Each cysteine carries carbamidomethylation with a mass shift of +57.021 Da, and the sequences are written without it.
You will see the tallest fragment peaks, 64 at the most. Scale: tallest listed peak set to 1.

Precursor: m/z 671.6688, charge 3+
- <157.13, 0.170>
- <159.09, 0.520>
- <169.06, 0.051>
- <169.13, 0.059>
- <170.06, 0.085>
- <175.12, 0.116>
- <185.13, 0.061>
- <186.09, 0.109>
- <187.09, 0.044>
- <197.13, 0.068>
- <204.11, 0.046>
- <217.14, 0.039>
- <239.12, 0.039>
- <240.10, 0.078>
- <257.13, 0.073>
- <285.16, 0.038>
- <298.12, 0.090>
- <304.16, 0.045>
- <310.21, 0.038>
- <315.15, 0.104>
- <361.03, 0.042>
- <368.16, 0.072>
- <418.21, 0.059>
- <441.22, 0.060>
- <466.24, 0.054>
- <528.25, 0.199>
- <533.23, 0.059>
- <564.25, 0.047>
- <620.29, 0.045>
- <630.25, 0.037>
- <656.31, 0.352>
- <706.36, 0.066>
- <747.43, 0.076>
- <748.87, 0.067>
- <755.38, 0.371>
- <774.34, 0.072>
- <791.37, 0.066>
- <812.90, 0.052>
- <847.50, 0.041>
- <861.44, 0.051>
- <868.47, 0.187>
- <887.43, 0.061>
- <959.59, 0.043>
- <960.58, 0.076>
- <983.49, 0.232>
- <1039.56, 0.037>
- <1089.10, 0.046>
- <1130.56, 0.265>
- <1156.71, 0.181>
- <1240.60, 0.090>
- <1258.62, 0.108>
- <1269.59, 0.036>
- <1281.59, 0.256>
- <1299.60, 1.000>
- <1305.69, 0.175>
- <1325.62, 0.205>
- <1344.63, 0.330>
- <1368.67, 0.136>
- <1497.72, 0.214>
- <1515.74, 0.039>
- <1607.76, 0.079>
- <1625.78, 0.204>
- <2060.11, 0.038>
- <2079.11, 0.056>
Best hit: ALWQQQQFDIVQSHER, probability 0.99
Precursor mass error: -0.9 ppm | Cleavages seen: 11 of 15 | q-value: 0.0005 | Neutral mass: 2011.985 Da
Peak labels: 157.13 = a2, 159.09 = imm. W, 175.12 = y1, 185.13 = b2, 257.13 = internal-QQ, 304.16 = y2, 315.15 = internal-WQ, 441.22 = y3, 528.25 = y4, 656.31 = y5, 748.87 = y12-H2O^2, 755.38 = b6, 812.90 = y13-H2O^2, 868.47 = y7, 983.49 = y8, 1130.56 = y9, 1258.62 = b10, 1368.67 = y11-H2O, 1497.72 = y12-NH3, 1625.78 = y13-NH3

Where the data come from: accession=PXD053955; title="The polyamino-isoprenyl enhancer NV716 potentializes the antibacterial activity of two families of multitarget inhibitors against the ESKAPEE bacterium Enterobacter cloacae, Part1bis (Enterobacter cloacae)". The analysed material came from Enterobacter cloacae. Recorded for this sample: strain: ATCC 23355; material: cell lysate; extract: streptavidin enrichment of click-labelled proteins. The digestion used trypsin. Acquisition instrument: Q Exactive Plus. Peaks come from MaxQuant's processed lists, in which most multiply charged fragments are given as 1+.